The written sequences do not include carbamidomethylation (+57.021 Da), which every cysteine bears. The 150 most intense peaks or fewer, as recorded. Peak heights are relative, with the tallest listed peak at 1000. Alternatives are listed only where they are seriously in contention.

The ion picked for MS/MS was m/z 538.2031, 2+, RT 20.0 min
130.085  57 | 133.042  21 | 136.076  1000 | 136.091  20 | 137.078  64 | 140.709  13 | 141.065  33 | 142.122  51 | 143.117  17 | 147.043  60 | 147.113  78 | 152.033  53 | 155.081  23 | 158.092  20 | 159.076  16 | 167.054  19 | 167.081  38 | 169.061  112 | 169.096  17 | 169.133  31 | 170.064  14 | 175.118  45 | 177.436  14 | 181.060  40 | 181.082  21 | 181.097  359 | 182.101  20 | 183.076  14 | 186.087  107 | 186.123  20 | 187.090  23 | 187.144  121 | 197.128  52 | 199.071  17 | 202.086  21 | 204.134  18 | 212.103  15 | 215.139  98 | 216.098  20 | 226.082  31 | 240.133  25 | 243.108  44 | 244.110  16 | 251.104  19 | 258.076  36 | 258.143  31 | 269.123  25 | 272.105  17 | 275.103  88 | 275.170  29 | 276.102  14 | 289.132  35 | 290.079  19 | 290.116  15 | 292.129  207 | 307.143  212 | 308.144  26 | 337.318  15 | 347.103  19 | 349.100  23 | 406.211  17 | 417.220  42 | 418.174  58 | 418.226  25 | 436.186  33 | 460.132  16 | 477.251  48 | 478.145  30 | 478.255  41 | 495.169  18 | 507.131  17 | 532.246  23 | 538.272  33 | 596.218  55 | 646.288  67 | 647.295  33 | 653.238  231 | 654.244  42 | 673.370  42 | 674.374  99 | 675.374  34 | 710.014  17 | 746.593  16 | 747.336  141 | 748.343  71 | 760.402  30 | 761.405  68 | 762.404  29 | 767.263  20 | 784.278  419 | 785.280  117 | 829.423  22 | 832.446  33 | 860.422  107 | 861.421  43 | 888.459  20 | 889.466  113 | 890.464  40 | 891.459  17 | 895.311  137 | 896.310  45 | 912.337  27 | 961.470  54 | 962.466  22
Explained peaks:
- y1 +K, 147.113
- y2 +C, 307.143
- y3 +E, 436.186
- y4 +C, 596.218
- y5 +G, 653.238
- y6 +M, 784.278
- y7 +Q, 912.337
- b2 +YQ, 292.129
- y1-NH3, 130.085
- y2-H2O, 289.132
- y2-NH3, 290.116
- y3-H2O, 418.174
- y7-NH3, 895.311
- b2-NH3, 275.103
- int. CE, 290.079
- int. GCE, 347.103
- int. MGC, 349.100
- int. MGCE, 478.145
- int. GCEC, 507.131
- immonium C(cam), 133.042
- immonium Y, 136.076
- immonium Y iso1, 137.078
- y2 iso1, 308.144
- y5 iso1, 654.244
- y6 iso1, 785.280
- y7-NH3 iso1, 896.310
Interpretation: YQMGCECK
Estimated probability: 99%
Modifications: only the fixed ones
Monoisotopic mass: 1074.3933 Da
Error: -1.5 ppm
Intensity explained: 49%
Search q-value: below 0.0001
Protein's organism: Mus musculus
Neutral mass: 1074.392 Da
Residues the ladder does not order: none
Likely co-fragmented peptide: GQGASPVAMQK, charge 2, m/z 537.28; its peaks: b2 186.087, b3 243.108, y2 275.170, y3 406.211, y4 477.251, y6 673.370, y7 760.402, y9 888.459

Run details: Material from Mus musculus was analysed. The protein sample was treated with trypsin for digestion. The peptide ions were fragmented by HCD; the mass spectrometer was Q Exactive.